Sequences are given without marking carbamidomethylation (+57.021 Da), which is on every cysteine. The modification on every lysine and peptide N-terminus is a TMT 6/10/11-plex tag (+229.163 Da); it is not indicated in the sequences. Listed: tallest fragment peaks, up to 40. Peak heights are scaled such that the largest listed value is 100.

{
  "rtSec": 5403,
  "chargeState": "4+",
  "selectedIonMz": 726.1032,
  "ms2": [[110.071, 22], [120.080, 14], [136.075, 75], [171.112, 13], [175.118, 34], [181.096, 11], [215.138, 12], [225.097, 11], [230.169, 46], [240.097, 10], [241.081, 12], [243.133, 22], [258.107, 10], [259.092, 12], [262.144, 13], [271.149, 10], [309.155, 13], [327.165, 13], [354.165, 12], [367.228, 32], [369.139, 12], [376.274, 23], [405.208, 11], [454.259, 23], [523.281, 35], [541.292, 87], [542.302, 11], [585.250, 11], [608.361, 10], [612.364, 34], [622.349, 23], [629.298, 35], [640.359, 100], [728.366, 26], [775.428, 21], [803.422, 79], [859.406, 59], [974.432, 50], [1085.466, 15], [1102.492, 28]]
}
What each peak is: y1+ +R at 175.118 | y3+ +TE at 405.208 | y5+ +SH at 629.298 | y6+ +V at 728.366 | y7+ +M at 859.406 | y8+ +N[+0.9840] at 974.432 | y9+ +Q at 1102.492 | b1+ +H at 367.228 | b2+ +S at 454.259 | b3+ +S at 541.292 | b3++ at 271.149 | b4+ +V at 640.359 | b5+ +Y at 803.422 | y9-NH3+ at 1085.466 | b3-H2O+ at 523.281 | b3-H2O++ at 262.144 | b4-H2O+ at 622.349 | a4+ at 612.364 | a5+ at 775.428 | int(AV) at 171.112 | int(EL-CO) at 215.138 | int(SH) at 225.097 | int(QE-H2O) at 240.097 | int(EE-H2O) at 241.081 | int(EL) at 243.133 | int(QE) at 258.107 | int(EE) at 259.092 | int(PTQ-H2O) at 309.155 | int(PTQ) at 327.165 | int(PTQEE) at 585.250 | imm. H at 110.071 | imm. Y at 136.075 | tag ion at 230.169
Top hit: HSSVYPTQEELEAVQN[+0.9840]MVSHTER [very high, 99%]
Mods: deamidation on N16 | Molecular formula: C120[13C]4H194N33[15N]O44S | Theoretical neutral mass: 2900.3813 Da | Backbone bonds with an ion: 12 of 22 | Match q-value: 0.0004 | From protein: Interleukin enhancer-binding factor 3 (ILF3, Q12906) | Protein positions: 18-40 | Protein's organism: Homo sapiens | Order not fixed by the main ion series: P6-V14, S19-H20, T21-E22

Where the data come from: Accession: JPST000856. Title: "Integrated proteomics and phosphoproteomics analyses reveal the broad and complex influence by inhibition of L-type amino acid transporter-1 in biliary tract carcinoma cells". Sample source (organism): Homo sapiens. Sample details: strain: KKU-213; material: biliary tract cancer cells; extract: whole proteome. Cleavage enzyme: trypsin. Instrument for these spectra: Q Exactive.